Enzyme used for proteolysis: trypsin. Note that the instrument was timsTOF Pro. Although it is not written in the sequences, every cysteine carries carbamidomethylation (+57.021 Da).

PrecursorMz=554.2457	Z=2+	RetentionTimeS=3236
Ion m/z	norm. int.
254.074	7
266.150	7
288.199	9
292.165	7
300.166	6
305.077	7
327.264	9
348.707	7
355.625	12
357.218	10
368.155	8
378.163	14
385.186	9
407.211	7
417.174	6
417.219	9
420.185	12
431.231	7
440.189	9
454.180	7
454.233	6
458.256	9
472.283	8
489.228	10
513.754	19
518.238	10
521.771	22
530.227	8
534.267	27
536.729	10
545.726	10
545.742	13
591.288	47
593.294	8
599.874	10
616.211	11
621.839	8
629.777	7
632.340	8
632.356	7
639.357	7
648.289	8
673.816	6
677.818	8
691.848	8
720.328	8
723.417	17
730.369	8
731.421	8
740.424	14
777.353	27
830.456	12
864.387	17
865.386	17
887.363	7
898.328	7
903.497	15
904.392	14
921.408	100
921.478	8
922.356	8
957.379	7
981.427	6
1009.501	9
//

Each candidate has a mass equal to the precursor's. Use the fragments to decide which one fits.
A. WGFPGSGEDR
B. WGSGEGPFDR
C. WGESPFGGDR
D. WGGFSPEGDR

B fits best.

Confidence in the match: confident, 99%
Peaks accounted for:
417.174  int. GPFD
420.185  y3-17
534.267  y4
545.726  precursor-17(2+)
591.288  y5
720.328  y6
777.353  y7
864.387  y8
865.386  y8 isotope
921.408  y9